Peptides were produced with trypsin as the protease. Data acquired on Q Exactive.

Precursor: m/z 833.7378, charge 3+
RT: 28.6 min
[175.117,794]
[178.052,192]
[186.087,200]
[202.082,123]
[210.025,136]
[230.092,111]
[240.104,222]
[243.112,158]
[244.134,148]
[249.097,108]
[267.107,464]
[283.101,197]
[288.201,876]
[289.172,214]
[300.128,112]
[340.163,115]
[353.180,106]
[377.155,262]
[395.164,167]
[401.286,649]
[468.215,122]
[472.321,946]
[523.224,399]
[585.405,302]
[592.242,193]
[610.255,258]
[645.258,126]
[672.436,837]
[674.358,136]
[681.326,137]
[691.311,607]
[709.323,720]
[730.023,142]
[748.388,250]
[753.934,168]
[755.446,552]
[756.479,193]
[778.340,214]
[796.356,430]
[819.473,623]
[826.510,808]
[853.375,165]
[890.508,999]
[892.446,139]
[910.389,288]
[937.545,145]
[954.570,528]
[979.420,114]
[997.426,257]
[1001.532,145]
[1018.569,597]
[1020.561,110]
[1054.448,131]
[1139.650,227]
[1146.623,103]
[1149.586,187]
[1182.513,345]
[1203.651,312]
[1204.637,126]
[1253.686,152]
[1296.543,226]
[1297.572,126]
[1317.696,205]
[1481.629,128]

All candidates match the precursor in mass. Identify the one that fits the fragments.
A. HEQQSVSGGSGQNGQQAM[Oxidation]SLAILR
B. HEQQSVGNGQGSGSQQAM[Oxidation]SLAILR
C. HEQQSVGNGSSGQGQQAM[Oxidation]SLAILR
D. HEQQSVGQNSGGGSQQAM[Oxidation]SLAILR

HEQQSVSGGSGQNGQQAM[Oxidation]SLAILR, choice A. b and y ions matched in the spectrum: 25 for A, 16 for B, 18 for C and 17 for D.

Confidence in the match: 99%
Matched peaks: y(1) = 175.117; y(2) = 288.201; y(3) = 401.286; y(4) = 472.321; y(5) = 585.405; y(6) = 672.436; y(7) = 819.473; y(8) = 890.508; y(9) = 1018.569; y(10) = 1146.623; y(11) = 1203.651; y(12) = 1317.696; b(2) = 267.107; b(3) = 395.164; b(4) = 523.224; b(5) = 610.255; b(6) = 709.323; b(7) = 796.356; b(8) = 853.375; b(9) = 910.389; b(10) = 997.426; b(11) = 1054.448; b(12) = 1182.513; b(13) = 1296.543; b(15) = 1481.629; y(8)-64 = 826.510; y(9)-64 = 954.570; y(9)-17 = 1001.532; y(11)-64 = 1139.650; y(12)-64 = 1253.686; b(2)-18 = 249.097; b(3)-18 = 377.155; b(5)-18 = 592.242; b(6)-18 = 691.311; b(7)-18 = 778.340; b(10)-18 = 979.420; a(6) = 681.326; internal GQ = 186.087; internal SGG = 202.082; internal GQN = 300.128